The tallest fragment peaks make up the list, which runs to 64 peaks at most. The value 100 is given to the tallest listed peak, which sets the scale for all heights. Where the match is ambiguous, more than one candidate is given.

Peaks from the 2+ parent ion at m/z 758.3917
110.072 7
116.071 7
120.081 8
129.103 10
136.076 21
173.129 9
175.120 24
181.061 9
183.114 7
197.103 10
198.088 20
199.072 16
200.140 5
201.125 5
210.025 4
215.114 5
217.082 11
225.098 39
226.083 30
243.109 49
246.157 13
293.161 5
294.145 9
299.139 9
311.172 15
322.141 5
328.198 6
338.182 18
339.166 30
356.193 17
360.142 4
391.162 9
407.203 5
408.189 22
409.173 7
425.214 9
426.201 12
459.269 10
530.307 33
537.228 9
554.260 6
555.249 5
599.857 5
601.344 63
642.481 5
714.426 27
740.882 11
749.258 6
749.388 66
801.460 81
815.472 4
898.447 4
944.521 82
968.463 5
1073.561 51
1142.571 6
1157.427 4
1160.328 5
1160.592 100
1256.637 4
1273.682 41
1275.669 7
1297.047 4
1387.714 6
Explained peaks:
mz,ion
175.120,y_1 +R
246.157,y_2 +A
459.269,y_4 +NV
530.307,y_5 +A
601.344,y_6 +A
714.426,y_7 +L
801.460,y_8 +S
944.521,y_9 +E(me)
1073.561,y_10 +E
1160.592,y_11 +S
1273.682,y_12 +L
1387.714,y_13 +N
243.109,b_2 +QN
356.193,b_3 +L
1142.571,y_11-H2O
1256.637,y_12-NH3
225.098,b_2-H2O
226.083,b_2-NH3
338.182,b_3-H2O
339.166,b_3-NH3
425.214,b_4-H2O
426.201,b_4-NH3
554.260,b_5-H2O
555.249,b_5-NH3
968.463,b_9-H2O
215.114,a_2
328.198,a_3
749.388,parent-H2O^2+
173.129,int(LS-CO)
183.114,int(LS-H2O)
199.072,int(SE-H2O)
201.125,int(LS)
217.082,int(SE)
360.142,int(SEE(me))
Best hit: QNLSEE(me)SLAANVAR (prob. 90%)
PTMs: methylation on E6; Bond coverage: 12 of 13; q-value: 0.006; Taxon: Gibberella zeae

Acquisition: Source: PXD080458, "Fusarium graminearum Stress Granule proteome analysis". Organism: Fusarium graminearum. Sample conditions: extract: stress granule-enriched fraction. Enzymatic digestion was performed using trypsin. Instrument = Q Exactive.